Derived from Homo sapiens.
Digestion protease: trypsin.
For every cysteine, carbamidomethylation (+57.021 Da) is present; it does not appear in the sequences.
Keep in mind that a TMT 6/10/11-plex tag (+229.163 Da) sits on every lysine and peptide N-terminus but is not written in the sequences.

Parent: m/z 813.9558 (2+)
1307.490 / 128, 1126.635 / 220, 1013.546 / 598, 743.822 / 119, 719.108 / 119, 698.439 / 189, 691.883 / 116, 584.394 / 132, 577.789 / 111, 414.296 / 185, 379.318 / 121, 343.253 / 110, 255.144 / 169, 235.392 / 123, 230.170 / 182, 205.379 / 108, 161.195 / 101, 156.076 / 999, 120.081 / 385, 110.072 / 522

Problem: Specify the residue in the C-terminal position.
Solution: H, histidine.

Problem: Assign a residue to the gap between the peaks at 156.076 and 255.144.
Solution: The spacing comes out at 99.068. That corresponds to valine (V), residue mass 99.068.

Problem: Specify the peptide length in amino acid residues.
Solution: The peptide has 13 residues.

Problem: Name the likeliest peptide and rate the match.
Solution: IALGNEEGLFVVH (prob. 0.99)

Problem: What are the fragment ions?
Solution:
mz,ion
110.07,immonium H
120.08,immonium F
156.08,y1
230.17,cleaved tag
255.14,y2
343.25,b1
414.30,b2
584.39,b4
698.44,b5
1013.55,b8
1126.64,b9

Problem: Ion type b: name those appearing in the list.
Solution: b1, b2, b4, b5, b8 and b9.

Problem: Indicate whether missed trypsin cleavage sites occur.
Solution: None present.